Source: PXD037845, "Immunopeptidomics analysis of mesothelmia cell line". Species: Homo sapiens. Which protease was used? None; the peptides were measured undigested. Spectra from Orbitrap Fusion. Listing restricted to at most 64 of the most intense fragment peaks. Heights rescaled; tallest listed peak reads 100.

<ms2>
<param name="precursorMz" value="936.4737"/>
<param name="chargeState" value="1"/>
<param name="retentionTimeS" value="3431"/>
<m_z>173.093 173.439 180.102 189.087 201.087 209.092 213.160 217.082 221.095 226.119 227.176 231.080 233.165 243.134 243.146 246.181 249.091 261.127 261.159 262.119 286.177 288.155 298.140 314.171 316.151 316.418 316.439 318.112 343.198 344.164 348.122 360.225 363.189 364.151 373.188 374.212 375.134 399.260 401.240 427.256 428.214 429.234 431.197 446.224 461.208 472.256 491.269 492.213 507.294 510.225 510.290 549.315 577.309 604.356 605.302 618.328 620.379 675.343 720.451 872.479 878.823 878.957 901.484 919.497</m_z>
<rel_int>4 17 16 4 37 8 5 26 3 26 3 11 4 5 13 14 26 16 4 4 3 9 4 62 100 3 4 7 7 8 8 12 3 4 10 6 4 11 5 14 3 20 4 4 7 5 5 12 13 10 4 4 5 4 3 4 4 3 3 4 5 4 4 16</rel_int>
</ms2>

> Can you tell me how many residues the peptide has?
Number of residues: 9.

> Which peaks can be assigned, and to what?
y4	363.189
y5 +M[+15.9949]	510.225
b2 +AE	201.087
b3 +L	314.171
b4 +L	427.256
b6 +M[+15.9949]T	675.343
y5-CH4SO	446.224
y5-H2O	492.213
y6-H2O	605.302
b5-CH4SO	510.290
a2	173.093
a3	286.177
a4	399.260
prec-CH4SO	872.479
internal LLM[+15.9949]	374.212

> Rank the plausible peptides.
AELLM[+15.9949]TSGV [99%]

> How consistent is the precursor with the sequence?
The deviation from the calculated m/z of 936.4707 is +3.2 ppm.

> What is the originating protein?
CCR4-NOT transcription complex subunit 7 (CNOT7, Q9UIV1), residues 137 to 145 (other genes whose proteins hold it: 1).

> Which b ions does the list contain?
b2, b3, b4 and b6.